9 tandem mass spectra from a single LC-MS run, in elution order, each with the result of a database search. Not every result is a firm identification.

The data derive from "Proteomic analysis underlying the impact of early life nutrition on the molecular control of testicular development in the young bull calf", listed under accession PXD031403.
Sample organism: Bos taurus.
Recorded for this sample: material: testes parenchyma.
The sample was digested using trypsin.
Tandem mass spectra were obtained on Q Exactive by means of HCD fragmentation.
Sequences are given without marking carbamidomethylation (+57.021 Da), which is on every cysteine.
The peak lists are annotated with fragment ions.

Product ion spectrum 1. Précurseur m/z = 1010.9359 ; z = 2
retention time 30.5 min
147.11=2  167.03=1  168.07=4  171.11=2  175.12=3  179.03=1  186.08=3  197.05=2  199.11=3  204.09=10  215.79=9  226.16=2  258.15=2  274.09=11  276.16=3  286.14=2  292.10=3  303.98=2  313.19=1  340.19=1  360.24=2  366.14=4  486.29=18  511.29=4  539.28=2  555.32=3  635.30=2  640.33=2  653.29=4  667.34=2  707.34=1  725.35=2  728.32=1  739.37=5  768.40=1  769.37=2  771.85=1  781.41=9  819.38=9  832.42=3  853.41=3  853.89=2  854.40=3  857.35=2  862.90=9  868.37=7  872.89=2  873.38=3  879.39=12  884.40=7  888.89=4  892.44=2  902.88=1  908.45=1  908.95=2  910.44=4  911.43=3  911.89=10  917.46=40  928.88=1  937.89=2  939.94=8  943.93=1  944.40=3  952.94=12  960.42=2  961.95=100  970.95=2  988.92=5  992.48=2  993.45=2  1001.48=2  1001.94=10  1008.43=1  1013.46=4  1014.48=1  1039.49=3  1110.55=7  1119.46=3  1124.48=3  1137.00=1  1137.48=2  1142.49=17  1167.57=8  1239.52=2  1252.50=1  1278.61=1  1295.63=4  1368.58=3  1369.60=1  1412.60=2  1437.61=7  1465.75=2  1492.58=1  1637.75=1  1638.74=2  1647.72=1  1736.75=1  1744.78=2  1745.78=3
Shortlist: unknown

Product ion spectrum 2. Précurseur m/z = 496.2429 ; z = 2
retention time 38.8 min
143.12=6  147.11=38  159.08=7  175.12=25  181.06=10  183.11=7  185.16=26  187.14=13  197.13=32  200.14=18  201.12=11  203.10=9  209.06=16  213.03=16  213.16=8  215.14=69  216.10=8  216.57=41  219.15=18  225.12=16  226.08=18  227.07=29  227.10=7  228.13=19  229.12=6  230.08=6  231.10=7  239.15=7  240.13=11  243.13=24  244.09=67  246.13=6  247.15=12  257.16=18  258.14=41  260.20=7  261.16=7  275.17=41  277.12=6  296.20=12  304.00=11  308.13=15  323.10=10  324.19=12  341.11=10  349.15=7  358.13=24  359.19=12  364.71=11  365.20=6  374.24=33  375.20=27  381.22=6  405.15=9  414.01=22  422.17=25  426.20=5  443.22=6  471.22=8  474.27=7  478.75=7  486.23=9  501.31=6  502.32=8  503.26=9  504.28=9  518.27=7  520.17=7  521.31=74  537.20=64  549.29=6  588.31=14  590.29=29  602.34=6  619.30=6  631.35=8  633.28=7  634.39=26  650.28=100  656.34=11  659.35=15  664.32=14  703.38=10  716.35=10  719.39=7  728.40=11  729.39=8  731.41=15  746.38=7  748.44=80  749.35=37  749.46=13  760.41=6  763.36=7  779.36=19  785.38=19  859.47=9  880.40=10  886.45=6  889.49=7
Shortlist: no peptide assigned
Several fragments fit a peptide of similar m/z: DQNIFVQK (2+, m/z 496.26): 147.11 [y1]; 244.09 [b2]; 275.17 [y2]; 358.13 [b3]; 374.24 [y3]; 471.22 [b4]; 521.31 [y4]; 634.39 [y5]; 748.44 [y6]

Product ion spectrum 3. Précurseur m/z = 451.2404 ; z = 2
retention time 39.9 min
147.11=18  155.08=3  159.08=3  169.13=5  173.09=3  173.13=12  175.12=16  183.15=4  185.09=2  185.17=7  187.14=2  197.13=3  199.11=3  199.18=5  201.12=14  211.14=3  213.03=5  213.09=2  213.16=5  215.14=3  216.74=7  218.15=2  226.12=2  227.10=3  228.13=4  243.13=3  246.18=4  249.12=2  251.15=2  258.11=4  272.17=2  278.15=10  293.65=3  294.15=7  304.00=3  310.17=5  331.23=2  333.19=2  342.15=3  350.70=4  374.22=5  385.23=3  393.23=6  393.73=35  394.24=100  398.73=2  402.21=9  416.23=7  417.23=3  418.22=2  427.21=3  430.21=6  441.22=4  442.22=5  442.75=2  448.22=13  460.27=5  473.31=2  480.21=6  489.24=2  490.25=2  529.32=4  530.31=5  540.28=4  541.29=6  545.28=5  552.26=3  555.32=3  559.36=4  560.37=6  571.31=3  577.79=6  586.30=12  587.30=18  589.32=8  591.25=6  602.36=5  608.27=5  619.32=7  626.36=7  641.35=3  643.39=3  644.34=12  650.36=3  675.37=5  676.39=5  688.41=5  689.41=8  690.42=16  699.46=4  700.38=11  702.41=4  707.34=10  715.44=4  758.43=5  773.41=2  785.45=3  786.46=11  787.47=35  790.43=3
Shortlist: unknown

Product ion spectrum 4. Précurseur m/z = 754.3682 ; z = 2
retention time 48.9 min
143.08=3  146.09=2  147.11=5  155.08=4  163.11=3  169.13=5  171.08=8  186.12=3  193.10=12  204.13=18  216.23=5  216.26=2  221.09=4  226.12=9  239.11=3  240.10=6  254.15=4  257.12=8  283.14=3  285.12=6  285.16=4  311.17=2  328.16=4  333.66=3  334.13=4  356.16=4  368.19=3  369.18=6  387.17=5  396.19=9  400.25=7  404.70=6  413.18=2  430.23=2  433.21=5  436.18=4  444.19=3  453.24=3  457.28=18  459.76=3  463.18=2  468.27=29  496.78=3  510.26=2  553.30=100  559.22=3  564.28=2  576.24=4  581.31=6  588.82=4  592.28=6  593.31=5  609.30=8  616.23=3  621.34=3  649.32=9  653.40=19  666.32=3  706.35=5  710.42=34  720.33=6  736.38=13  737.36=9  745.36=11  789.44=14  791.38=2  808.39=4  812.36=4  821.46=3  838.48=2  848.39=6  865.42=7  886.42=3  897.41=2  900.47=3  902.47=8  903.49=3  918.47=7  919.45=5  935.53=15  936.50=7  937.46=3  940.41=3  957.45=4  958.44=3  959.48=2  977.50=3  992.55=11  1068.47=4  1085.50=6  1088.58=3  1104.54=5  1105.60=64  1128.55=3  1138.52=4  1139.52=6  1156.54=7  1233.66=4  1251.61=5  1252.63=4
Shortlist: unknown

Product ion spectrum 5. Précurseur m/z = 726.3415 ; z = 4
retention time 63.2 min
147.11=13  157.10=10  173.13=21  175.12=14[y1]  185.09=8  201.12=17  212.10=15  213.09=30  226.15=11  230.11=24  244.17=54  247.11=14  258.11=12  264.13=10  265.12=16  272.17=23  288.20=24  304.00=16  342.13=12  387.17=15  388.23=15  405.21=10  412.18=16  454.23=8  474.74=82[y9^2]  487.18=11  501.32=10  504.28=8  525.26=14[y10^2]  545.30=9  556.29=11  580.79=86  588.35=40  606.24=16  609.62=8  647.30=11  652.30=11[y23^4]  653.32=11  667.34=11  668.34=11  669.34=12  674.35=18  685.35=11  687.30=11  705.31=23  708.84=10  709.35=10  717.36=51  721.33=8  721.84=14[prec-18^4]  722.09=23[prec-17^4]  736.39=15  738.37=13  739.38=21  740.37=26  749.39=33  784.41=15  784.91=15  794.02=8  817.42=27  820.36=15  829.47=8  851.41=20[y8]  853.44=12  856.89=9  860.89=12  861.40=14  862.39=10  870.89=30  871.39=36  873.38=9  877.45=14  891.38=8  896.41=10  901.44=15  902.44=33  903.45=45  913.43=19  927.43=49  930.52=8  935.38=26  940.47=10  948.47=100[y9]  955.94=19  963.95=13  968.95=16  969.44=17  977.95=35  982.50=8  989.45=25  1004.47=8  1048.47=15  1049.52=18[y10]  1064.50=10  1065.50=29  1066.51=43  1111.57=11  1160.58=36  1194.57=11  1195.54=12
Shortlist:
1. AQPISSQFSLEDLYNCTPQPHAAGDR, low, 55%
Apparently also in the isolation window: EQFLDGDGWTER (2+, m/z 726.82): 258.11 [b2]; 405.21 [y3]; 820.36 [y7]; 935.38 [y8]; 1048.47 [y9]; 1195.54 [y10]

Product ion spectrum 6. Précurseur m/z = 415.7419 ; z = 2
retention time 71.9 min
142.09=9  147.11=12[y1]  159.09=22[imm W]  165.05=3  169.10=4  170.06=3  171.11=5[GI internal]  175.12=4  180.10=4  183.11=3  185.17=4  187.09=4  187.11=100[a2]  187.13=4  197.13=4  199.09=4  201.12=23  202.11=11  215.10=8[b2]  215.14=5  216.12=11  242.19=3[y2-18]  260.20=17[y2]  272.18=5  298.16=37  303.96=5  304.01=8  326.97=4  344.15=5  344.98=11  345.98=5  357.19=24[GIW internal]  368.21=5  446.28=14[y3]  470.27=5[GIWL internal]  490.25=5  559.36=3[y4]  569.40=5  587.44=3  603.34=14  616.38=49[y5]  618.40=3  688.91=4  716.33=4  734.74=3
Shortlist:
1. DVGIWLK, high, 85%

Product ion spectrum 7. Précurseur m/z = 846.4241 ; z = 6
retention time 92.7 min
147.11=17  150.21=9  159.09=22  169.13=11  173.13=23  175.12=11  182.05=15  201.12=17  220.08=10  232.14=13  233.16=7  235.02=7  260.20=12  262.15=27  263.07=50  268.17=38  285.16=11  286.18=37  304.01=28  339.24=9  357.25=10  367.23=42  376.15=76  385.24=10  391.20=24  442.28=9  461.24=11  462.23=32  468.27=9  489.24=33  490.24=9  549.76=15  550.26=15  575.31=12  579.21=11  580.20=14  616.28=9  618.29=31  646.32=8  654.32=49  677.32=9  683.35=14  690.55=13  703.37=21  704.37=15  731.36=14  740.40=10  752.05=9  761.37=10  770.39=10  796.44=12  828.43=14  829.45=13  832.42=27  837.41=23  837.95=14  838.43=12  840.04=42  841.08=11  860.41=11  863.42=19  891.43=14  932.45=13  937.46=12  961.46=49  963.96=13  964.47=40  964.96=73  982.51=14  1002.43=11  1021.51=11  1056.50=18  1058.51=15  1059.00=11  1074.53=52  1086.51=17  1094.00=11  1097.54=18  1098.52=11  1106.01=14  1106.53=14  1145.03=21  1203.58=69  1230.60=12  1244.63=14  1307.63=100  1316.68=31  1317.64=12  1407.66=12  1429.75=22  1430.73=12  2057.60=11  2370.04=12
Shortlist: unassigned

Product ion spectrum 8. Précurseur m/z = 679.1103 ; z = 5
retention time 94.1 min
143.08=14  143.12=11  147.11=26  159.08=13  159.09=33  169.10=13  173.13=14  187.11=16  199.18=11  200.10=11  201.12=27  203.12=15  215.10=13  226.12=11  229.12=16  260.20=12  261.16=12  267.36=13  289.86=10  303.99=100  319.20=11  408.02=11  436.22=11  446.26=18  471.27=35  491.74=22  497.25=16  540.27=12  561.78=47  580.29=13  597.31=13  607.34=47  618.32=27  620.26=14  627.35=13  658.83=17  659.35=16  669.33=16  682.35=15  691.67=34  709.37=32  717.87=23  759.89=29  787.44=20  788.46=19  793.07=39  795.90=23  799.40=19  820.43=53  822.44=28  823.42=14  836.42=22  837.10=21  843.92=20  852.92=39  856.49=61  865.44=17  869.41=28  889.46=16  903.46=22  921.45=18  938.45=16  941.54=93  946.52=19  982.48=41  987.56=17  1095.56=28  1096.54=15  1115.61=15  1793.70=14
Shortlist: no reliable match

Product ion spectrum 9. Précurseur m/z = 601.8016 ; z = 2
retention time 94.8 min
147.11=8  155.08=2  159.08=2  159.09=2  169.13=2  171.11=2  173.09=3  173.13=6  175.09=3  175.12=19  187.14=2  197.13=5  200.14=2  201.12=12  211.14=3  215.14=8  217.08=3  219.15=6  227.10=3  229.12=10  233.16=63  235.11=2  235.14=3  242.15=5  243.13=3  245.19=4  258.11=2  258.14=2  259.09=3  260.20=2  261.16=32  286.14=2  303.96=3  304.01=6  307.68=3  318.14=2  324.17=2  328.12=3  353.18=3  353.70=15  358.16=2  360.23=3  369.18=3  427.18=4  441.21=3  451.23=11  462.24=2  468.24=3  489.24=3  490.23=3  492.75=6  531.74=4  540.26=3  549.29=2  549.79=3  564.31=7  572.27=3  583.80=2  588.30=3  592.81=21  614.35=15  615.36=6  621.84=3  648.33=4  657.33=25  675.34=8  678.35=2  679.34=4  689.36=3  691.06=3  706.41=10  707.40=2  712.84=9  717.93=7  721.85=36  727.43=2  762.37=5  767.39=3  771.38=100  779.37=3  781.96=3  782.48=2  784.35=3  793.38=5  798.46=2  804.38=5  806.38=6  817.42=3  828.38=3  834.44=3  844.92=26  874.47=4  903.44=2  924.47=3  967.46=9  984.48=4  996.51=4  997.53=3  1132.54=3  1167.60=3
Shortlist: unassigned